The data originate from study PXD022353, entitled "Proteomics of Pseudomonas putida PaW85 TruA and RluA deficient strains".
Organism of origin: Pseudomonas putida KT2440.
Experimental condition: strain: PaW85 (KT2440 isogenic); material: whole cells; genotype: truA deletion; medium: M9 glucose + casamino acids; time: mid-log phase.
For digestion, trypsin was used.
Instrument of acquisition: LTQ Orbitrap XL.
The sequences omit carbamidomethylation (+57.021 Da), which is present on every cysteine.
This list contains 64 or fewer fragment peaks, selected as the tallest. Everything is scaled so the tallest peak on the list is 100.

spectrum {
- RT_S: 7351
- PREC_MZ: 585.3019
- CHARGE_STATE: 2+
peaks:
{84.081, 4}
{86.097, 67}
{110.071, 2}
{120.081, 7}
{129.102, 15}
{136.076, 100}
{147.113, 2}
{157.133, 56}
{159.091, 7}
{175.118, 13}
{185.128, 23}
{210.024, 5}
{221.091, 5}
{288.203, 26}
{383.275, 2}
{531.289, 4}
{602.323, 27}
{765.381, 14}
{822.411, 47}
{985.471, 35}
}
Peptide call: ALYGYAQDLR - 99%
Molecular formula: C53H80N14O16
Share of listed intensity explained: 90%
Organism: Pseudomonas putida
Observed mass: 1168.589 Da
Order not shown by the fragments: A1-L2, Q7-D8
Ion assignments: imm(L/I) (86.097), imm(Y) (136.076), a2 (157.133), y1 (175.118), b2 (185.128), int YG (221.091), y2 (288.203), y4 (531.289), y5 (602.323), y6 (765.381), y7 (822.411), y8 (985.471)